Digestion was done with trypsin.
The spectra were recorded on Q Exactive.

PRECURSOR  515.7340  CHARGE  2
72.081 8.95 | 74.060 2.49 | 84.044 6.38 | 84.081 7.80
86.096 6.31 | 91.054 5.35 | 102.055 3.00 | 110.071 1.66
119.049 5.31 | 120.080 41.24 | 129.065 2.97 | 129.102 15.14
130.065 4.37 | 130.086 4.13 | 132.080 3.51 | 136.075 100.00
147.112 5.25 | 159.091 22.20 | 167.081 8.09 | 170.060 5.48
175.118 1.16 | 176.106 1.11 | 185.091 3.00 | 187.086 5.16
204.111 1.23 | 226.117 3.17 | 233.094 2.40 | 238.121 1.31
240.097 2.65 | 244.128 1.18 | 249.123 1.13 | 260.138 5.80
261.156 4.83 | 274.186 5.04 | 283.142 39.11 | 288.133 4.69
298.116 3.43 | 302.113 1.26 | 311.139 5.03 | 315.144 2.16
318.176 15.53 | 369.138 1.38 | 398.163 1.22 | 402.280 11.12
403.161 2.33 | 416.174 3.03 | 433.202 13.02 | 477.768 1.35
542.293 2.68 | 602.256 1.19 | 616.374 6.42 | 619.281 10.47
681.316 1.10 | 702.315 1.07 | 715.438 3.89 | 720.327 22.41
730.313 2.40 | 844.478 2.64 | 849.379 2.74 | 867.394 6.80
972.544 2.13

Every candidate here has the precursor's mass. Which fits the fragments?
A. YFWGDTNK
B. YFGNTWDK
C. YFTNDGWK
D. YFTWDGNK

Answer: D

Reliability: very strong
Fragment ions: immonium T (74.060), immonium K-NH3 (84.081), immonium F (120.080), y1-H2O (129.102), y1-NH3 (130.086), immonium Y (136.075), y1 (147.112), immonium W (159.091), y2-NH3 (244.128), int(FT) (249.123), int(TW-CO) (260.138), y2 (261.156), a2 (283.142), int(TW) (288.133), int(WD) (302.113), b2 (311.139), y3 (318.176), int(TWD) (403.161), y4-NH3 (416.174), y4 (433.202), y5-NH3 (602.256), y5 (619.281), y6-H2O (702.315), y6 (720.327), y7-H2O (849.379), y7 (867.394)
Looks chimeric with: EMWQQEVVDVRK, 3+, precursor 516.26. Ions: y3 (402.280), y5 (616.374), y6 (715.438), y8 (972.544)